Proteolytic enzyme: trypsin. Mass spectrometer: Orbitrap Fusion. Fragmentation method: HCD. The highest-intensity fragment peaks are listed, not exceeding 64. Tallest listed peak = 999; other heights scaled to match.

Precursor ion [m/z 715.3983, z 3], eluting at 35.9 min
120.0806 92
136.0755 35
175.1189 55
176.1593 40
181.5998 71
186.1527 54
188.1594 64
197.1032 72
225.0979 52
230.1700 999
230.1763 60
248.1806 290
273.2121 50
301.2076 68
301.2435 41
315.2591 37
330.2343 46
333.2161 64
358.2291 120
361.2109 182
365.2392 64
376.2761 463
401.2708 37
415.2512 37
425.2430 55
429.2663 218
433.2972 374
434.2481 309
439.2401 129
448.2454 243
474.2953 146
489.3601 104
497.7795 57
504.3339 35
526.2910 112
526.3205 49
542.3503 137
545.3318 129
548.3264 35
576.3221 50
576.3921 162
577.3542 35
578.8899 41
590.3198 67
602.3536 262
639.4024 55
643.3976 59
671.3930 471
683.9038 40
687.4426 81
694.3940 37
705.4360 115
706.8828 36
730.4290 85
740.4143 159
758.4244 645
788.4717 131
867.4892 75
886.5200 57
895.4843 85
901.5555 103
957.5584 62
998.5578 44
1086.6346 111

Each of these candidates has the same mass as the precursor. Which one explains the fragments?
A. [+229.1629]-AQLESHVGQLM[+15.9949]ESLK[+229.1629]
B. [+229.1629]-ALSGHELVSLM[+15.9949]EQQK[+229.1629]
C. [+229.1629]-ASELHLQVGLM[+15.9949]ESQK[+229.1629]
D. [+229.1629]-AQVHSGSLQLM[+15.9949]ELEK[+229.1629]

The peptide is [+229.1629]-AQLESHVGQLM[+15.9949]ESLK[+229.1629] (A). For the b and y ions, the match counts are 14 for A, 3 for B, 3 for C and 4 for D.

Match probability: 0.99
Annotated peaks:
376.2761 → y1
489.3601 → y2
576.3921 → y3
705.4360 → y4
301.2076 → b1
429.2663 → b2
542.3503 → b3
671.3930 → b4
758.4244 → b5
895.4843 → b6
448.2454 → b6++
497.7795 → b7++
526.2910 → b8++
590.3198 → b9++
788.4717 → y5-CH4SO
901.5555 → y6-CH4SO
1086.6346 → y8-CH4SO
740.4143 → b5-H2O
439.2401 → b6-H2O++
273.2121 → a1
401.2708 → a2
643.3976 → a4
730.4290 → a5
867.4892 → a6
197.1032 → int(SH-CO)
225.0979 → int(SH)
230.1700 → cleaved tag